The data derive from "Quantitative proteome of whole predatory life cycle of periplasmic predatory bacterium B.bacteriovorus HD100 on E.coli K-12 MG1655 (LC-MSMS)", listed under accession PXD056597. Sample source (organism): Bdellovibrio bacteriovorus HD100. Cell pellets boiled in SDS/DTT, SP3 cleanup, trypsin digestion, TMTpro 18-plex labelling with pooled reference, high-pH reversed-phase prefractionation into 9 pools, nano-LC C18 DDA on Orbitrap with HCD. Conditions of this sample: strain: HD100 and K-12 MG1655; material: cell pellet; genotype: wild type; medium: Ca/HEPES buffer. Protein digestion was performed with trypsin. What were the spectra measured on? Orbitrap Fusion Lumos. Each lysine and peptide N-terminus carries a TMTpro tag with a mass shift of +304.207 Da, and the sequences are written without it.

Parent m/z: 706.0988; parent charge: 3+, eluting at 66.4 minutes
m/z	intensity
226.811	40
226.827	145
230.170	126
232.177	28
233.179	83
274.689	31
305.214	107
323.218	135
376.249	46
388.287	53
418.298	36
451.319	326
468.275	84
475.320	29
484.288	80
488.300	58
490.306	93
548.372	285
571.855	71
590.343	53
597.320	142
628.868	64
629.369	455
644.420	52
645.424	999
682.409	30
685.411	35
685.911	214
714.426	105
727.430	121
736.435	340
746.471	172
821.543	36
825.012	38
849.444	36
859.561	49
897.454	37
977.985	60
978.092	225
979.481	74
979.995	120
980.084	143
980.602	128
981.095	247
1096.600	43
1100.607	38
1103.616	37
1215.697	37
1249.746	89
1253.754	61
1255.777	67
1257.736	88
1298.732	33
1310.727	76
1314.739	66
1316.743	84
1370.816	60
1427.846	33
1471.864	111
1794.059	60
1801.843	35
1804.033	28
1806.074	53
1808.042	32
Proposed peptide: YEIKDLTPPK
Est. probability: 0.99
Modifications: only the fixed ones
Precursor error: -0.7 ppm
Matched intensity: 55%
Bond coverage: 8 of 9
Protein match: Putative membrane protein with protease subunit (Bd2675, Q6MJU3)
Measured neutral mass: 2115.275 Da
Stretches of unproven order: I3-K4
Annotation: 645.424 is y3, 629.369 is b5++, 736.435 is b7++, 451.319 is y1, 548.372 is y2, 685.911 is b6++, 746.471 is y4, 597.320 is b2, 323.218 is y3++, 727.430 is b7-H2O++, 1471.864 is b7, 305.214 is whole tag, 1257.736 is b5, 468.275 is b1, 571.855 is b4++, 1370.816 is b6, 859.561 is y5, 825.012 is y9++, 274.689 is y2++, 682.409 is a3